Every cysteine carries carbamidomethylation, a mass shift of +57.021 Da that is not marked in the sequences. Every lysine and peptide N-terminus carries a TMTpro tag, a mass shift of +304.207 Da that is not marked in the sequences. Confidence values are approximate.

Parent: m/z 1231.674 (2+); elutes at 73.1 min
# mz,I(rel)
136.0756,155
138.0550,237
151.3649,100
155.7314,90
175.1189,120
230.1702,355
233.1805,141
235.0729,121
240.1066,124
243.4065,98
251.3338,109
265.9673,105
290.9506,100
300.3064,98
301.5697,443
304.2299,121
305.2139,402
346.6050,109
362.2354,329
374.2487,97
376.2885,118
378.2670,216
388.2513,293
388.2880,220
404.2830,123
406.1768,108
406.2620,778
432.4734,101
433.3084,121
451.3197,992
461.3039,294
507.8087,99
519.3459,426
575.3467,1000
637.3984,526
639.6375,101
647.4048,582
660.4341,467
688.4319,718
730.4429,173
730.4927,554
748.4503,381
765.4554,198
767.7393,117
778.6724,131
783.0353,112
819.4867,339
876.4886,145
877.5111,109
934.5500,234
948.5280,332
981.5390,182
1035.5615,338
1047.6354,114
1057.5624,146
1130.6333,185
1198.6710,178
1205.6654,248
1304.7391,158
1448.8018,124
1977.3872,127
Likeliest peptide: TIQTAESLGVTYEQWK
Estimated probability: 99%
Modified residues: only the fixed ones | Chemical formula: C99[13C]14H178N22[15N]4O34 | Explained intensity: 45% | Source protein: 6-phosphofructo-2-kinase/fructose-2,6-bisphosphatase 2 (Pfkfb2, Q9JJH5) | Order not shown by the fragments: L8-G9, Y12-E13
Ions assigned: 136.0756 Y immonium, 305.2139 intact tag, 378.2670 a1, 406.2620 b1, 433.3084 y1-H2O, 451.3197 y1, 519.3459 b2, 637.3984 y2, 647.4048 b3, 730.4429 b4-H2O, 748.4503 b4, 765.4554 y3, 819.4867 b5, 876.4886 y4-H2O, 948.5280 b6, 1035.5615 b7, 1057.5624 y5, 1130.6333 b8-H2O, 1205.6654 b9, 1304.7391 b10

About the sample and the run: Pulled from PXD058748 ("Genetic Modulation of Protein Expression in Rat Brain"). The sample was sourced from Rattus norvegicus. Recorded for this sample: material: whole brain. The enzyme used for digestion was trypsin. Setup: Orbitrap Fusion, HCD.